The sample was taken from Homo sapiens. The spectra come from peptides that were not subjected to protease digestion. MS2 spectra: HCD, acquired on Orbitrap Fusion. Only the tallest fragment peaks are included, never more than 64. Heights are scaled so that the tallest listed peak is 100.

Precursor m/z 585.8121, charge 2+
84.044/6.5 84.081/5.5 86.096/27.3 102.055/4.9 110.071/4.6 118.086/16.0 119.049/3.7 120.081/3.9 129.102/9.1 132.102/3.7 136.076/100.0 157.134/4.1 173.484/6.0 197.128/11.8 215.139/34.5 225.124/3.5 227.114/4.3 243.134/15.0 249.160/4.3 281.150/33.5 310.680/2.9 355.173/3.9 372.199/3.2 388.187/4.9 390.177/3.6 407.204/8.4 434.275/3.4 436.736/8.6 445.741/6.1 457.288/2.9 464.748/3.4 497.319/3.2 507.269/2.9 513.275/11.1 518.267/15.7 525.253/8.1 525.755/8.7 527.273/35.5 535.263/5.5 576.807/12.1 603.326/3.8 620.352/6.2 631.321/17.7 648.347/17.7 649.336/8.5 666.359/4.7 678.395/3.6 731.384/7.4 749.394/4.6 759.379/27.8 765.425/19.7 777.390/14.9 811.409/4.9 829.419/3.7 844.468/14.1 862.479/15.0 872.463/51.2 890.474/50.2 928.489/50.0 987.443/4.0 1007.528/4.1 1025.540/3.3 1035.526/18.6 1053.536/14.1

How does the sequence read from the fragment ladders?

Since the precursor at m/z 585.8121 has charge 2+, its neutral mass is 1169.610 Da.

We read the y series from the C-terminus, starting from water plus a proton (19.018):
y1 118.086: +99.068 = V
y2 281.150: +163.064 = Y
y ion 678.395: +397.245 = unidentified residues
y ion 765.425: +87.030 = S
y ion 928.489: +163.064 = Y
Step from the final y ion to the whole peptide (MH+): 242.13 = a gap that could be E + L/I, or K + N

For the b series, read from the N-terminus and start from a proton (1.007):
b2 243.134: +242.127 = a gap that could be E + L/I, or K + N
b ion 649.336: +406.202 = unidentified residues
b ion 777.390: +128.054 = Q
b ion 890.474: +113.084 = L/I
b ion 1053.536: +163.062 = Y
From the end of the b ladder to the whole peptide (MH+, less water): 99.07 = V

Across the two ladders, b 649.336 to the complement of y 678.395: 156.11 = R

Partial sequence: <242.127>YSRQLYV. Read L as L or I.

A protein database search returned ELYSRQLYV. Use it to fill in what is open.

The gap of 242.127 is EL, calculated 242.127.
Total: 1169.608 Da calculated, 1169.610 Da from the precursor.

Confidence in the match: near certain
Fragment matches:
84.044	imm E-H2O
86.096	imm L/I
102.055	a1
118.086	y1
136.076	imm Y
215.139	a2
225.124	b2-H2O
243.134	b2
281.150	y2
372.199	internal SRQ
388.187	b3-H2O
407.204	internal YSR
436.736	b7-H2O++
445.741	b7++
464.748	y7++
518.267	b8-H2O++
527.273	b8++
535.263	internal YSRQ
576.807	precursor-H2O++
631.321	b5-H2O
649.336	b5
678.395	y5
749.394	a6
759.379	b6-H2O
765.425	y6
777.390	b6
862.479	a7
872.463	b7-H2O
890.474	b7
928.489	y7
1025.540	a8
1035.526	b8-H2O
1053.536	b8